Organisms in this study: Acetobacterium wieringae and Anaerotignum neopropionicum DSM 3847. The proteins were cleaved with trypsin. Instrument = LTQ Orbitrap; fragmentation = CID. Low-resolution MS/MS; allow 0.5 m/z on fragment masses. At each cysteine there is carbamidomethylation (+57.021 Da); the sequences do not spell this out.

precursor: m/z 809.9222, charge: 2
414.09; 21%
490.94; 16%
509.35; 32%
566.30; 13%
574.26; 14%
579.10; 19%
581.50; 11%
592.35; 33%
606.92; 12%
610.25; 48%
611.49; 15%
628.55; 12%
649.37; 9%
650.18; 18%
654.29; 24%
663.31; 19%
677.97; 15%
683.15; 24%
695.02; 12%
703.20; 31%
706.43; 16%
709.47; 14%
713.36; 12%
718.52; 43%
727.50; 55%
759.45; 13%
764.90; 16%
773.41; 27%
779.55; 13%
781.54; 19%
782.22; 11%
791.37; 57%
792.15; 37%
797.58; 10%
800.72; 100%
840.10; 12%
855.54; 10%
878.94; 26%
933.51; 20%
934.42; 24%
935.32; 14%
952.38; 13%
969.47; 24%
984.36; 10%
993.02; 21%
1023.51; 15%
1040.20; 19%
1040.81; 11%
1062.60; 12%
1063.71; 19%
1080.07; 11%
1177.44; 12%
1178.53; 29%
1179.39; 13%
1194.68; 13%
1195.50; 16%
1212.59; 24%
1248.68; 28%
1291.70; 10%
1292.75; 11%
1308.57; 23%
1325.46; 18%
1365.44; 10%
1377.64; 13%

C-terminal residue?
Phenylalanine, i.e. F.

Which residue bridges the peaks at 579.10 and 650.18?
Gap of 71.08 observed, consistent with residue mass 71.04 for alanine (A).

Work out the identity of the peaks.
y6 (579.10); y7 (650.18); b6-H2O (709.47); b6 (727.50); precursor-H2O²⁺ (800.72); b8 (969.47); b9-NH3 (1023.51); b11-NH3 (1195.50); b11 (1212.59); y12 (1248.68); b12-NH3 (1308.57); y13 (1377.64)

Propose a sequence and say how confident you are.
QIEVEKLEAGDIGAF (0.99)

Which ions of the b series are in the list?
b6, b8 and b11.